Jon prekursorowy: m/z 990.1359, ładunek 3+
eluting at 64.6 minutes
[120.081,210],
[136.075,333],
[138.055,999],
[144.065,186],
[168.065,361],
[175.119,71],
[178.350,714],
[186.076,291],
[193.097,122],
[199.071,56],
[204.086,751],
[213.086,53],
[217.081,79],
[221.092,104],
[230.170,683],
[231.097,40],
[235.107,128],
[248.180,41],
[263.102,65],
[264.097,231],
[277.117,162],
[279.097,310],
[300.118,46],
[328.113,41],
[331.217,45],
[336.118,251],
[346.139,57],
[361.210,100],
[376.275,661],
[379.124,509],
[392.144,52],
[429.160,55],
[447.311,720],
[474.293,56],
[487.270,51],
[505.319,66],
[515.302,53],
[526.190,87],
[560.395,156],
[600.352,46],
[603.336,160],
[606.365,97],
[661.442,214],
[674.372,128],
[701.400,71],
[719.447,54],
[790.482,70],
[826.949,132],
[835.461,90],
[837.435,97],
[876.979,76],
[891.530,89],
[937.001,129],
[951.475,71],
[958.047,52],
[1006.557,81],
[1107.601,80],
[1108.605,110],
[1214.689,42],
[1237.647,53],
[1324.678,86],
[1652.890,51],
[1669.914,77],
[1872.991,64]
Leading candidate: [+229.1629]-MLEAYNLTEK[+229.1629], glycosylated (about 1298 Da of glycan, composition uncertain) (highly likely)
Neutral mass: 2967.386 Da
Fragment matches:
376.275	y1
505.319	y2
606.365	y3
719.447	y4
361.210	b1
474.293	b2
603.336	b3
674.372	b4
837.435	b5
951.475	b6
138.055	HexNAc fragment
144.065	HexNAc fragment
168.065	HexNAc-2H2O
186.076	HexNAc-H2O
204.086	HexNAc
835.461	Y0++
937.001	Y1++
1669.914	Y0
1872.991	Y1
213.086	internal-TE-H2O
231.097	internal-TE
235.107	internal-AY
136.075	immonium Y
230.170	whole tag

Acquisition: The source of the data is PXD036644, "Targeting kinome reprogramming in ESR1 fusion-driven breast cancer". The study covers Homo sapiens and Mus musculus. Sample conditions: material: patient-derived xenograft tumor; clinical group: ER-positive breast cancer; fraction: 04. Digestion: trypsin. Acquisition details: instrument LTQ Orbitrap, fragmentation HCD.